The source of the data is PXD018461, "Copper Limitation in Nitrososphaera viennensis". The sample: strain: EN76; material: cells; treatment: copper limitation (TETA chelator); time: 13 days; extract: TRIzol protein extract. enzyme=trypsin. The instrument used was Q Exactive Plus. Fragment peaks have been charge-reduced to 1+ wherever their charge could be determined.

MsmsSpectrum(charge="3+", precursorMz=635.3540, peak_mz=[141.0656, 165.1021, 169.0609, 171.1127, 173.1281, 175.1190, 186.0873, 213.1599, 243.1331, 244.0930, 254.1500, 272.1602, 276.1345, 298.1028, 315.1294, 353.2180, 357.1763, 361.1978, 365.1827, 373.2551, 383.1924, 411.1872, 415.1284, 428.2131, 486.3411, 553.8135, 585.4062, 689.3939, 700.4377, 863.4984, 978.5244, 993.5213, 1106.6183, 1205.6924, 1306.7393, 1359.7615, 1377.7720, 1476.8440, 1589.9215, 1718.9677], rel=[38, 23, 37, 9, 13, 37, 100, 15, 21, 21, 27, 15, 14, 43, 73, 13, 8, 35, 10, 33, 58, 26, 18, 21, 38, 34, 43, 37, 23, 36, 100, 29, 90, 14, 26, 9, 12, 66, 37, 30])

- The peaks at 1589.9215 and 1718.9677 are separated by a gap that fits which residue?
  The spacing of 129.0462 matches glutamate (E), whose residue mass is 129.0426.

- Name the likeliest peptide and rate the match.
    ANELVATVKDYDVIVVR 99%

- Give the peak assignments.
  - 169.0609: b2-NH3
- 171.1127: internal VA
- 175.1190: y1
- 186.0873: b2
- 213.1599: internal LV
- 243.1331: internal EL
- 244.0930: internal NE
- 254.1500: internal VAT-H2O
- 272.1602: internal VAT
- 298.1028: b3-NH3
- 315.1294: b3
- 357.1763: internal NEL
- 373.2551: y3
- 411.1872: b4-NH3
- 428.2131: b4
- 486.3411: y4
- 553.8135: y9 2+
- 585.4062: y5
- 689.3939: y12 2+
- 700.4377: y6
- 863.4984: y7
- 978.5244: y8
- 1106.6183: y9
- 1205.6924: y10
- 1306.7393: y11
- 1359.7615: y12-H2O
- 1377.7720: y12
- 1476.8440: y13
- 1589.9215: y14
- 1718.9677: y15

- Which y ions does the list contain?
  y1, y3, y4, y5, y6, y7, y8, y9, y10, y11, y12, y13, y14 and y15.

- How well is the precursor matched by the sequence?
  Computed m/z 635.3544, giving -0.7 ppm error.